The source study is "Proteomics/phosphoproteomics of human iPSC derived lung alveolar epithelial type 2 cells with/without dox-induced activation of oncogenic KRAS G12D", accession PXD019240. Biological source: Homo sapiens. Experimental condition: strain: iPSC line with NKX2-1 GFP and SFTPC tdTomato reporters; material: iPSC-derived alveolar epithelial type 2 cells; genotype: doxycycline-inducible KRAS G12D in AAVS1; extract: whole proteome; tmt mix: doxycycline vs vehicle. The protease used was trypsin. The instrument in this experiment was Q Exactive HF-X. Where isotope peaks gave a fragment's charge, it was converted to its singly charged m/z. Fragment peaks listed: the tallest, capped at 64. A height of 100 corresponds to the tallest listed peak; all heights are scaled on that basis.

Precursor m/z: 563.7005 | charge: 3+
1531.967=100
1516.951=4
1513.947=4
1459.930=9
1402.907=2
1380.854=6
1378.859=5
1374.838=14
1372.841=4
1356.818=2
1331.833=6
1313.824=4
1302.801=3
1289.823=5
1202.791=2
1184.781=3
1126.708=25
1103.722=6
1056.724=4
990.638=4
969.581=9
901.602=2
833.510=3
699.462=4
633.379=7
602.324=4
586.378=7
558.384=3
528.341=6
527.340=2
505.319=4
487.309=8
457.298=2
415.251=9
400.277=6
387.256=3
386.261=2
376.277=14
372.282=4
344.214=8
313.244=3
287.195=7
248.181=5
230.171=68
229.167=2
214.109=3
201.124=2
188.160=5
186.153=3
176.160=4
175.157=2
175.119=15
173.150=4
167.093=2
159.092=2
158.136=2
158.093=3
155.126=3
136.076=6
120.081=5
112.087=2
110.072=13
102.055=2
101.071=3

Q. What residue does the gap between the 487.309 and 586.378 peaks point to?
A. That is a gap of 99.069, so it matches valine (V) (residue mass 99.068).

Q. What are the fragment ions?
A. 376.277 y1 +K[+229.1629], 505.319 y2 +E, 633.379 y3 +Q, 990.638 y4 +K[+229.1629], 1103.722 y5 +L, 1202.791 y6 +V, 1289.823 y7 +S, 1402.907 y8 +L, 287.195 b1 +[+229.1629]-G, 400.277 b2 +L, 487.309 b3 +S, 586.378 b4 +V, 699.462 b5 +L, 1056.724 b6 +K[+229.1629], 1184.781 b7 +Q, 1313.824 b8 +E, 372.282 a2, 558.384 a4, 101.071 imm. Q, 102.055 imm. E, 230.171 tag ion

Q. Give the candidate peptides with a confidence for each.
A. [+229.1629]-GLSVLK[+229.1629]QEK[+229.1629]
Match confidence: 99%